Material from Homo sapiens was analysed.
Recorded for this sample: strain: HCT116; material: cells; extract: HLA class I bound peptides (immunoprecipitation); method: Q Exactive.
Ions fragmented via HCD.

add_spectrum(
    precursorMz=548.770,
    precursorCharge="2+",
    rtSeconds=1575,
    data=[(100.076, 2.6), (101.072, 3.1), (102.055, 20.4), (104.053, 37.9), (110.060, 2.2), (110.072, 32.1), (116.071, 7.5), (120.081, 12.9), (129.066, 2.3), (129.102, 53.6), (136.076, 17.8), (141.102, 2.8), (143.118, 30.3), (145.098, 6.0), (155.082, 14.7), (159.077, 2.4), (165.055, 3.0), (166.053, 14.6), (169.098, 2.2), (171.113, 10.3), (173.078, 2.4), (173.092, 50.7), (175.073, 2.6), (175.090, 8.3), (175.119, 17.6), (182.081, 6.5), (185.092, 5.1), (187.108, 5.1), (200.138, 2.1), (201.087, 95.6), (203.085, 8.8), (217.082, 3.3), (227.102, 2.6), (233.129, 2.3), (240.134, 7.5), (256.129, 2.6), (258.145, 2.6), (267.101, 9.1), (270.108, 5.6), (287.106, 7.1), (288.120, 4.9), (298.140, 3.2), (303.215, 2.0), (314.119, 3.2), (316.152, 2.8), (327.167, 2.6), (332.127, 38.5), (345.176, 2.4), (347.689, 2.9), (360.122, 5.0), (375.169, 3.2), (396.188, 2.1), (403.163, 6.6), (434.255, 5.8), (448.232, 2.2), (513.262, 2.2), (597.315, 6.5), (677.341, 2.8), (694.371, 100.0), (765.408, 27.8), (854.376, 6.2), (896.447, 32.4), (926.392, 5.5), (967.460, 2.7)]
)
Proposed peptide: AEMAPYMKR
Certainty: high
PTMs: none | Chemical formula: C47H77N13O13S2 | Theoretical neutral mass: 1095.5205 Da | Explained intensity: 62% | Backbone bonds with an ion: 7 of 8 | Source protein: Integrator complex subunit 1 (INTS1, Q8N201)
Marked peaks: 102.055 immonium E, 104.053 immonium M, 136.076 immonium Y, 141.102 internal-AP-CO, 169.098 internal-AP, 173.092 a2, 175.090 internal-MA-CO, 175.119 y1, 201.087 b2, 203.085 internal-MA, 303.215 y2, 314.119 b3-H2O, 332.127 b3, 347.689 y5 2+, 375.169 a4, 403.163 b4, 434.255 y3, 597.315 y4, 677.341 y5-NH3, 694.371 y5, 765.408 y6, 896.447 y7